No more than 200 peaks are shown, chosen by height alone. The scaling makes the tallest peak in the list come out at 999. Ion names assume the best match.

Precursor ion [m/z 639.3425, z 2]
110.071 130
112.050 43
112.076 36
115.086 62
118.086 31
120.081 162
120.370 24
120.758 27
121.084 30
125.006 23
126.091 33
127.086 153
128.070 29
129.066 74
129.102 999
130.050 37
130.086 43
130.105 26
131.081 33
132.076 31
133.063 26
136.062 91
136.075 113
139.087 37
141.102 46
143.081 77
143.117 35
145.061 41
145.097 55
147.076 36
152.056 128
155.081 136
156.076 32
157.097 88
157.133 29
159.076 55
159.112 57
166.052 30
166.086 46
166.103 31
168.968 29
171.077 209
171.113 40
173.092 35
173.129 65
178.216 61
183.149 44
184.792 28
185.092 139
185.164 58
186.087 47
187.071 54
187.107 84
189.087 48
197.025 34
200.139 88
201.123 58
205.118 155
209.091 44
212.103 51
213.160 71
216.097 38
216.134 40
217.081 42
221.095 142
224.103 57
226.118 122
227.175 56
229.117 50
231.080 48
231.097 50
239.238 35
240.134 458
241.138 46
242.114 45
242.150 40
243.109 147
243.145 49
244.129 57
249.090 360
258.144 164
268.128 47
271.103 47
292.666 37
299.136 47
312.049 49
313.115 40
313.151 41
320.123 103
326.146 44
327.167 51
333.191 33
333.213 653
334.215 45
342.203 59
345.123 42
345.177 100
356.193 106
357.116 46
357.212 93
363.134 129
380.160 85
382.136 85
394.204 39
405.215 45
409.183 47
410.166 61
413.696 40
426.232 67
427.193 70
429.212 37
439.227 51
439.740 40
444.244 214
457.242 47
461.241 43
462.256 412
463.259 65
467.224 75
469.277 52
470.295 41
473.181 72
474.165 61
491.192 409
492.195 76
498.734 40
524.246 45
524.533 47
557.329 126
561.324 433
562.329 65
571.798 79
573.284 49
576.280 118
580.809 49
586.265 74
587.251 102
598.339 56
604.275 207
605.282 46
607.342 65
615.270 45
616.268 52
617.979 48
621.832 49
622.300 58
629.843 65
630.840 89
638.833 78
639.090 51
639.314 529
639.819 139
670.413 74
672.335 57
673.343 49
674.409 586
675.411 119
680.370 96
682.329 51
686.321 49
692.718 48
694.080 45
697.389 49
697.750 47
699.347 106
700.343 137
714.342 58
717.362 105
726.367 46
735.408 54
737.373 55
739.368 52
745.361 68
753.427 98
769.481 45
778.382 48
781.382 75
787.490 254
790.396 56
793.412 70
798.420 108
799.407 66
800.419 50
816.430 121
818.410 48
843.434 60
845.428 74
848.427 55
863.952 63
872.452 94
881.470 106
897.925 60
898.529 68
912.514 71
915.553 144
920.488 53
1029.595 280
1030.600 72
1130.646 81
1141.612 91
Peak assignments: 118.086 [y1], 205.118 [y2], 333.213 [y3], 462.256 [y4], 561.324 [y5], 674.409 [y6], 787.490 [y7], 915.553 [y8], 1029.595 [y9], 1130.646 [y10], 249.090 [b2], 363.134 [b3], 491.192 [b4], 604.275 [b5], 717.362 [b6], 816.430 [b7], 580.809 [b10²⁺], 187.107 [y2-H2O], 444.244 [y4-H2O], 769.481 [y7-H2O], 898.529 [y8-NH3], 185.092 [b2-CH4SO], 231.080 [b2-H2O], 299.136 [b3-CH4SO], 345.123 [b3-H2O], 427.193 [b4-CH4SO], 473.181 [b4-H2O], 474.165 [b4-NH3], 586.265 [b5-H2O], 587.251 [b5-NH3], 699.347 [b6-H2O], 798.420 [b7-H2O], 799.407 [b7-NH3], 881.470 [b8-CH4SO], 571.798 [b10-H2O²⁺], 221.095 [a2], 576.280 [a5], 607.342 [precursor-CH4SO²⁺], 185.164 [LV-CO internal], 201.123 [VE-CO internal], 213.160 [LV internal], 216.097 [TN internal], 216.134 [KS internal], 227.175 [IL internal], 229.117 [VE internal], 240.134 [EK-H2O internal], 242.150 [QI internal], 243.109 [NQ internal], 258.144 [EK internal], 327.167 [EKS-H2O internal], 342.203 [LVE internal], 345.177 [EKS internal], 356.193 [NQI internal], 357.212 [VEK internal], 457.242 [TNQI internal], 469.277 [NQIL internal], 470.295 [LVEK internal], 241.138 [EK-H2O internal+i], 334.215 [y3+i], 463.259 [y4+i], 492.195 [b4+i], 562.329 [y5+i], 605.282 [b5+i], 675.411 [y6+i], 1030.600 [y9+i]
Rank 1: M[Oxidation]TNQILVEKSV (confidence 0.99)
Mods: oxidation on M1
Molecular formula: C54H96N14O19S
Mass error: +0.6 ppm
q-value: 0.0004
Protein's organism: Homo sapiens
Residues whose order the peaks leave open: none

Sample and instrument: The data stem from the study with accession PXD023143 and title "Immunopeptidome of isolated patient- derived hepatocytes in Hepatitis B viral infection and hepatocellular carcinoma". Organism(s): Homo sapiens. The sample: extract: HLA-I bound peptides (immunoprecipitation). Take into account that no protease digestion was applied to these peptides. Spectra from Orbitrap Fusion Lumos, fragmentation method HCD.